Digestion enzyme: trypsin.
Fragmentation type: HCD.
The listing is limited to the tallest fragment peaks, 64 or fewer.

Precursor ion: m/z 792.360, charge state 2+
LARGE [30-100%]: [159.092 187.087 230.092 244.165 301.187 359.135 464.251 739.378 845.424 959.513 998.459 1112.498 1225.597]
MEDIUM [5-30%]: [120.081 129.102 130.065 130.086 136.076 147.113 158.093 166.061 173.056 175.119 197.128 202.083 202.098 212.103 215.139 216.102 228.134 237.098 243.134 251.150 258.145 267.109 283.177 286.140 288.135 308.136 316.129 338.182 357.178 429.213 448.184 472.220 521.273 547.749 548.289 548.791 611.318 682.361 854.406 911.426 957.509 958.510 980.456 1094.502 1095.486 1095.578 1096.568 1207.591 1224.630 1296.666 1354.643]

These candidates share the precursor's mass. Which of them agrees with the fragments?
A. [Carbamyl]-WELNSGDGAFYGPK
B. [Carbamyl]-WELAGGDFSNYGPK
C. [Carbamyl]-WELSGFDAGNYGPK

A, [Carbamyl]-WELNSGDGAFYGPK.

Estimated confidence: secure, 99%
Ion assignments: 230.09 b1 | 159.09 immonium W | 301.19 y3 | 359.14 b2 | 464.25 y4 | 739.38 y7 | 244.17 y2 | 1112.50 y11 | 998.46 y10 | 911.43 y9 | 202.10 a1 | 147.11 y1 | 611.32 y5 | 173.06 internal GD | 136.08 immonium Y | 129.10 y1-H2O | 215.14 internal EL-CO | 357.18 internal ELN | 243.13 internal EL | 130.09 y1-NH3 | 472.22 b3 | 980.46 y10-H2O | 854.41 y8 | 120.08 immonium F | 682.36 y6 | 547.75 y11-H2O^2+ | 228.13 internal LN | 202.08 internal NS | 283.18 y3-H2O